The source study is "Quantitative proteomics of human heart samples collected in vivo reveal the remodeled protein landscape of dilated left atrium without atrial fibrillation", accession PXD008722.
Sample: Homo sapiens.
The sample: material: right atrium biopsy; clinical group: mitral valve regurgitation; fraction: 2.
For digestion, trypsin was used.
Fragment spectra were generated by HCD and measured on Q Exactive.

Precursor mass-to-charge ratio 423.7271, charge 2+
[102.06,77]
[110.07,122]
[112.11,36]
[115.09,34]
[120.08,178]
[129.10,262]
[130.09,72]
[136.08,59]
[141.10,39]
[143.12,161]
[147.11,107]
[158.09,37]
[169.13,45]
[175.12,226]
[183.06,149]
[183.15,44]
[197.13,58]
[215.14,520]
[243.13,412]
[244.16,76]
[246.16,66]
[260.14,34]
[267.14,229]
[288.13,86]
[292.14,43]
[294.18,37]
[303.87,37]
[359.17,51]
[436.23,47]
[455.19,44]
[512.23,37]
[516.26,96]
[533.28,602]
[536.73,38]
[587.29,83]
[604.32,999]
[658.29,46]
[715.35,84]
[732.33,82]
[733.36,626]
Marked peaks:
mz,ion
175.12,y1 +R
246.16,y2 +A
436.23,y3 +W(kyn)
533.28,y4 +P
267.14,y4^2
604.32,y5 +A
733.36,y6 +E
243.13,b2 +IE
158.09,y1-NH3
516.26,y4-NH3
587.29,y5-NH3
715.35,y6-H2O
215.14,a2
260.14,internal PW(kyn)-CO
288.13,internal PW(kyn)
359.17,internal APW(kyn)
102.06,E immonium
Interpretation: IEAPW(kyn)AR - probable, 90%
Calculated mass: 845.4396 Da
Error: +0.1 ppm
Organism: Homo sapiens
Order not shown by the fragments: none